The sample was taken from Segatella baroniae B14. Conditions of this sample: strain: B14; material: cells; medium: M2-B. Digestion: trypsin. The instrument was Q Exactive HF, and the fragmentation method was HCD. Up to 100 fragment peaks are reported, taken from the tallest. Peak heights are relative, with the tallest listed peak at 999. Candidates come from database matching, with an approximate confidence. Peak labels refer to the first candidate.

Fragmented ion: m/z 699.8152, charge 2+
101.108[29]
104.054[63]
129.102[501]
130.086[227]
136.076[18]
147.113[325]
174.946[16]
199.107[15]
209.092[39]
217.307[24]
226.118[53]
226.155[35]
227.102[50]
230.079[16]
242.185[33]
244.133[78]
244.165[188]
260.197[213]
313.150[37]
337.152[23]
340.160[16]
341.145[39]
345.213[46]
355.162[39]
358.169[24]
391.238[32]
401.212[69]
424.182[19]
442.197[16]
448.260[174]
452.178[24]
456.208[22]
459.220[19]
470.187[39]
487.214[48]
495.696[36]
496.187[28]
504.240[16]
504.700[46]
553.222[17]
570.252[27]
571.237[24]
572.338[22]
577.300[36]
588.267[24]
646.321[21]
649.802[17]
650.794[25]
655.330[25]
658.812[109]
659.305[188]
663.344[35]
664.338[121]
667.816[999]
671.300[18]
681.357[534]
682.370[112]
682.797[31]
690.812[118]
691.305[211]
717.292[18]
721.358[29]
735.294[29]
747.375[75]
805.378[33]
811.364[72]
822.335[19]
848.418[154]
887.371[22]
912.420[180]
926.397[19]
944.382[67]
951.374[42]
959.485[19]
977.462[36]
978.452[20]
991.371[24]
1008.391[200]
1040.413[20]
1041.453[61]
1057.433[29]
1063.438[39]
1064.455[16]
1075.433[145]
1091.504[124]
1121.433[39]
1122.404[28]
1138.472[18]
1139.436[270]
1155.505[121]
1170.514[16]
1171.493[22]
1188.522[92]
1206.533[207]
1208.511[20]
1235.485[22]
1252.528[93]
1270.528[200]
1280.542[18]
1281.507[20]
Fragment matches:
- y1 +K, 147.113
- y2 +I, 260.197
- y3 +M, 391.238
- y4 +G, 448.260
- y5 +E, 577.300
- y6 +S, 664.338
- y7 +M[Oxidation], 811.364
- y8 +T, 912.420
- y9 +E, 1041.453
- y10 +N, 1155.505
- y11 +D, 1270.528
- b2 +KD, 244.133
- b3 +N, 358.169
- b4 +E, 487.214
- b5 +T, 588.267
- b6 +M[Oxidation], 735.294
- b7 +S, 822.335
- b8 +E, 951.374
- b9 +G, 1008.391
- b9^2, 504.700
- b10 +M, 1139.436
- b11 +I, 1252.528
- y1-H2O, 129.102
- y1-NH3, 130.086
- y2-H2O, 242.185
- y6-H2O, 646.321
- y7-CH4SO, 747.375
- y8-CH4SO, 848.418
- y9-CH4SO, 977.462
- y10-CH4SO, 1091.504
- y10-NH3, 1138.472
- y11-CH4SO, 1206.533
- b2-H2O, 226.118
- b2-NH3, 227.102
- b3-H2O, 340.160
- b3-NH3, 341.145
- b4-NH3, 470.187
- b5-H2O, 570.252
- b5-NH3, 571.237
- b6-CH4SO, 671.300
- b6-H2O, 717.292
- b8-CH4SO, 887.371
- b9-NH3, 991.371
- b9-H2O^2, 495.696
- b9-NH3^2, 496.187
- b10-CH4SO, 1075.433
- b10-H2O, 1121.433
- b10-NH3, 1122.404
- b11-CH4SO, 1188.522
- b11-NH3, 1235.485
- a1, 101.108
- a4, 459.220
- prec-CH4SO^2, 667.816
- prec-H2O^2, 690.812
- prec-NH3^2, 691.305
- internal-DN, 230.079
- M immonium, 104.054
Peptide candidates:
#1 KDNETM[Oxidation]SEGMIK, probability 0.99
Molecular formula: C55H95N15O23S2
Bonds covered: 11 of 11
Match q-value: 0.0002
Organism: Segatella baroniae
Order not fixed by the main ion series: none